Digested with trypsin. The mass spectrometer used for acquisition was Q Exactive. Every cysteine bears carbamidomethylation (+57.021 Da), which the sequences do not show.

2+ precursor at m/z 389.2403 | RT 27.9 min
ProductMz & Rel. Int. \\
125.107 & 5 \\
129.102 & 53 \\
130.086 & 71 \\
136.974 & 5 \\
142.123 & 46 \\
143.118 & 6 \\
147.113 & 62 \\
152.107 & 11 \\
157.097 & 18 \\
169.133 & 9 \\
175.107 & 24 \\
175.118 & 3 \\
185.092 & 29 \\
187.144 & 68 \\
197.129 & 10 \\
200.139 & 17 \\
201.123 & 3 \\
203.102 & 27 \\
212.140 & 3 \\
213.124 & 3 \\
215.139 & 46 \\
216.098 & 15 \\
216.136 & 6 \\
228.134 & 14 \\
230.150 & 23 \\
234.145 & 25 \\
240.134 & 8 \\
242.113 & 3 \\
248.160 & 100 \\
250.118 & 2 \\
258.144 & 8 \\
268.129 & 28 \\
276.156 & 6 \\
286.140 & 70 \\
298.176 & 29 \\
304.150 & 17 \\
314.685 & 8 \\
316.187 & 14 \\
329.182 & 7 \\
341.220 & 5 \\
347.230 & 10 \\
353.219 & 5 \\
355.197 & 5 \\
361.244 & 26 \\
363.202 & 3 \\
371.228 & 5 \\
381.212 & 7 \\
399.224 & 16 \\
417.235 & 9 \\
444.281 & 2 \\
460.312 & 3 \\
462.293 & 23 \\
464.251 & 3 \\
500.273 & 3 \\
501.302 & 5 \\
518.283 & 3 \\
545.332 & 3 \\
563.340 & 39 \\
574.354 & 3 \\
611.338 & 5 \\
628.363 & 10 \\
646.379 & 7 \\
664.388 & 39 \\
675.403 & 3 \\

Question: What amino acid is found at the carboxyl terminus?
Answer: Lysine, i.e. K.

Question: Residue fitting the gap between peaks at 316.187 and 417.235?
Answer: Subtraction gives 101.048, which matches the residue mass of threonine (T) (101.048).

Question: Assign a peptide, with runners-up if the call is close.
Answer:
- ITTTITK (confidence 0.99)

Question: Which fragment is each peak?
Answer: y2 248.160, y1-NH3 130.086, internal TTT-H2O 286.140, a2 187.144, y1 147.113, y1-H2O 129.102, b2 215.139, y6 664.388, y5 563.340, b3-H2O 298.176, internal TT-H2O 185.092, internal TT 203.102, y3 361.244, internal TT-CO 175.107, y4 462.293, y2-H2O 230.150, internal TTT 304.150, b4-H2O 399.224, b3 316.187, b2-H2O 197.129, b4 417.235, y6-H2O 646.379, y5-H2O 545.332, y4-H2O 444.281

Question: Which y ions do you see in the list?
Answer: y1, y2, y3, y4, y5 and y6.